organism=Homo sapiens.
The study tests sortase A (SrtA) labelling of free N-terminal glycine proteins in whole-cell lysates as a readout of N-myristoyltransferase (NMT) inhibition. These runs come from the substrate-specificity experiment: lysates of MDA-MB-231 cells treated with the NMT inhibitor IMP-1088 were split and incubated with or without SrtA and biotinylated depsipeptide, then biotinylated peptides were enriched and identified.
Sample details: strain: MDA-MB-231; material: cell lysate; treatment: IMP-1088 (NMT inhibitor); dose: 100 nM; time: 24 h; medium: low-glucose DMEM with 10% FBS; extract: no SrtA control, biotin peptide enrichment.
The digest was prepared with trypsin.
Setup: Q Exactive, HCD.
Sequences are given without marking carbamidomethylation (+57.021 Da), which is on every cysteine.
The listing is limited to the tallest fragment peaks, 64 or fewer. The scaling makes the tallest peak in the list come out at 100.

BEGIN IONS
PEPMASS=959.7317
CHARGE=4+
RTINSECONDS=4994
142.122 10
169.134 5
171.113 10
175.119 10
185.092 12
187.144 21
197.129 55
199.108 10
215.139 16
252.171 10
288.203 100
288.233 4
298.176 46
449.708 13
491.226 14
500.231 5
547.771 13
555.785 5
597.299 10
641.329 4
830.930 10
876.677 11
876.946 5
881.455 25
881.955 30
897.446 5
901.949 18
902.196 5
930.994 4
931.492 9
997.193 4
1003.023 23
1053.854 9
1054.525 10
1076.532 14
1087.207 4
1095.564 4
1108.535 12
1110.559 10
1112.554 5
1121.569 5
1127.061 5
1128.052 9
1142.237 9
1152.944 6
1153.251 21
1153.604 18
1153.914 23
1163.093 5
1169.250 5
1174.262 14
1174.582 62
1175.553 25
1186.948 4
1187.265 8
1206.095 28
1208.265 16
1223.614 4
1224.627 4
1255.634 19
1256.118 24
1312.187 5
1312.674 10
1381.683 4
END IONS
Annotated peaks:
- TP-28 internal, 171.113
- y1, 175.119
- a2, 187.144
- b2-18, 197.129
- TP internal, 199.108
- b2, 215.139
- y2, 288.203
- b3-18, 298.176
- y14^2+, 830.930
- y15^2+, 881.455
- y15^2+ M+1, 881.955
- y16^2+, 930.994
- y16^2+ M+1, 931.492
- y18^2+, 1003.023
- y29^3+, 1053.854
- b10, 1076.532
- b31^3+, 1121.569
- y20^2+, 1127.061
- y32^3+, 1174.262
- y22^2+, 1206.095
- y23^2+, 1255.634
- y24^2+, 1312.187
Best candidate: LTTPTYGDLNHLVSATM(ox)SGVTTCLRFPGQLNADLR
Confidence in the match: 0.90
Modifications: oxidation on M17; Chemical formula: C165H267N47O54S2; Calculated monoisotopic mass: 3834.9033 Da; Matched intensity: 51%; Cleavages seen: 15 of 34; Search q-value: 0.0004; Residues the ladder does not order: L1-T2, P4-Y6, G7-N10, S14-A15, T16-M17, S18-G19, T22-N31, A32-D33